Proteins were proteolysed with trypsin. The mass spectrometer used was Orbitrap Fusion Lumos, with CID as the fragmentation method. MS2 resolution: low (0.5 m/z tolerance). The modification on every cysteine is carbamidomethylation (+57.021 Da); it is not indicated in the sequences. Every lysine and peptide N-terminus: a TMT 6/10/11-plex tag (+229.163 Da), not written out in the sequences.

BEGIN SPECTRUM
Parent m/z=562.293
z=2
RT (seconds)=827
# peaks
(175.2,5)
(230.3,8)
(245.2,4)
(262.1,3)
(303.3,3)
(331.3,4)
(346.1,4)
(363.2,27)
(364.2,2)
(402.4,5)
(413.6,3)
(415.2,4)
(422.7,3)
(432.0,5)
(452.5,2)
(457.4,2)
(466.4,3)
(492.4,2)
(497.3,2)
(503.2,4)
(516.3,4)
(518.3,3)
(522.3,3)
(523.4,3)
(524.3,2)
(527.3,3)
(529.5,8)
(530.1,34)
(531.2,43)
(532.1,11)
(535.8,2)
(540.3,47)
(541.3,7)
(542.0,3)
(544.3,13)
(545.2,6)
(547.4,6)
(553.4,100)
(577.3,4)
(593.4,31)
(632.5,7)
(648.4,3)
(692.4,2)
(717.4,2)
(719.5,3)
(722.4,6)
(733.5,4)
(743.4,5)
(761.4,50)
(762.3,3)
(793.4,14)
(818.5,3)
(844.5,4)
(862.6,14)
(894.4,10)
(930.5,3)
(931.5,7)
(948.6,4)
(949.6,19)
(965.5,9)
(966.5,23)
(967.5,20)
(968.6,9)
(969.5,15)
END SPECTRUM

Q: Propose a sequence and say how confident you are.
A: TAETETSR
Match confidence: 99%
Alternatives: none found

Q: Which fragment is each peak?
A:
ion	m/z
y1	175.2
y2-NH3	245.2
a1	303.3
b1	331.3
y3	363.2
y3 isotope	364.2
b2	402.4
y4	492.4
parent-H2O^2+	553.4
y5	593.4
b4	632.5
y6	722.4
a5	733.5
b5-H2O	743.4
b5	761.4
b5 isotope	762.3
y7	793.4
b6-H2O	844.5
b6	862.6
b7-H2O	931.5
b7	949.6

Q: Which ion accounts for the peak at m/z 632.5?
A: The peak at m/z 632.5 is assigned to b4, which represents the first 4 residues (TAET), charge 1+.

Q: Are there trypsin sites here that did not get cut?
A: None.

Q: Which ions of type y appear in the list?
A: y1, y3, y4, y5, y6 and y7.